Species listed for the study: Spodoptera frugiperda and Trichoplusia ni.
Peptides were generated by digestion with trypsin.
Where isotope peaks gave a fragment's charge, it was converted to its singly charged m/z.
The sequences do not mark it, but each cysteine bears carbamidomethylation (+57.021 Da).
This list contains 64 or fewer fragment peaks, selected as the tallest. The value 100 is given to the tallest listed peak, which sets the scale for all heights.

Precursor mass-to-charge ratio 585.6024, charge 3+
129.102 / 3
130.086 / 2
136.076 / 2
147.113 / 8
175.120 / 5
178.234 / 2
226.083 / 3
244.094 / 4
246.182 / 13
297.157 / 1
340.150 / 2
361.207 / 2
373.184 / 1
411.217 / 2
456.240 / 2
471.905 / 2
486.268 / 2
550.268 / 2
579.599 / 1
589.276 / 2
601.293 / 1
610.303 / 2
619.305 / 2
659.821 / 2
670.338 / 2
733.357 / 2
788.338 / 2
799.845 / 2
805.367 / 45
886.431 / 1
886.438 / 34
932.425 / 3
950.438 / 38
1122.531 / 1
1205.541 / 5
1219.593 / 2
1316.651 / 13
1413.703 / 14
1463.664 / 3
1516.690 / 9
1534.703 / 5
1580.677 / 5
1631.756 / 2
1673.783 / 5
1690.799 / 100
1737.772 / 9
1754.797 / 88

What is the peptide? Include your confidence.
RAPMYADERDLM(ox)DR (0.99)

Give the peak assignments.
{"y1+ +R": 175.120, "y4+ +LM(ox)D": 550.268, "y7+ +ERD": 950.438, "y13++": 799.845, "b4+": 456.240, "b5+ +Y": 619.305, "b7+ +AD": 805.367, "b10+ +ERD": 1205.541, "b11++ +L": 659.821, "b13+ +M(ox)D": 1580.677, "y3-CH4SO+": 373.184, "y4-CH4SO+": 486.268, "y7-CH4SO+": 886.438, "y7-H2O+": 932.425, "y12-CH4SO+": 1463.664, "y13-CH4SO+": 1534.703, "b5-H2O+": 601.293, "b7-NH3+": 788.338, "b13-CH4SO+": 1516.690, "precursor-H2O+++": 579.599, "precursor+": 1754.797, "imm(Y)": 136.076}